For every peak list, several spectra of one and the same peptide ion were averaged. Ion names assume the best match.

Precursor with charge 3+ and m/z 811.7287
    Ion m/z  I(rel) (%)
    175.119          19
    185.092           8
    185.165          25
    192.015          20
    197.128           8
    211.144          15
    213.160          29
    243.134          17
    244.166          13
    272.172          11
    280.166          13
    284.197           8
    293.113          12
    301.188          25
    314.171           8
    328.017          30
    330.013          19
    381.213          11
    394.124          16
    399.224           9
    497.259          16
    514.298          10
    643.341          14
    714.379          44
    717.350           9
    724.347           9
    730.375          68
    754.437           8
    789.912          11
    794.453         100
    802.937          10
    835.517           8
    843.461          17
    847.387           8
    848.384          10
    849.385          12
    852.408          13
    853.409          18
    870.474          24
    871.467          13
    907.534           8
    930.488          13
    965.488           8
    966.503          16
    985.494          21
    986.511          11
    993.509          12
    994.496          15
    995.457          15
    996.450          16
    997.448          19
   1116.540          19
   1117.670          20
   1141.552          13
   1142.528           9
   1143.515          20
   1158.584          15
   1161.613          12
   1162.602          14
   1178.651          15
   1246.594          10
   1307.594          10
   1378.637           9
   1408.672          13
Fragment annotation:
244.166: y2 +PK
301.188: y3 +G
643.341: y6 +ENV
730.375: y7 +S
843.461: y8 +I
930.488: y9 +S
1158.584: y12 +GGN
314.171: b3 +LAP[+31.9898]
1141.552: y12-17
First choice: LAP[+31.9898]SLTLGC[+57.0215]GSWGGNSISENVGPK (probable)
Modified residues: dioxidation on P3 and carbamidomethylation on C9
Elemental formula: C103H165N29O37S
Backbone bonds with an ion: 8 of 23
Protein match: Bifunctional aldehyde-alcohol dehydrogenase AdhE (adhE, P0A9Q7)
Position in protein: 413-436
Taxon: Escherichia coli
Order taken from the database: L1-P3, S4-W12, G13-N15, E19-V21, P23-K24

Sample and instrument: Taxon: Escherichia coli. Method used for fragmentation: HCD.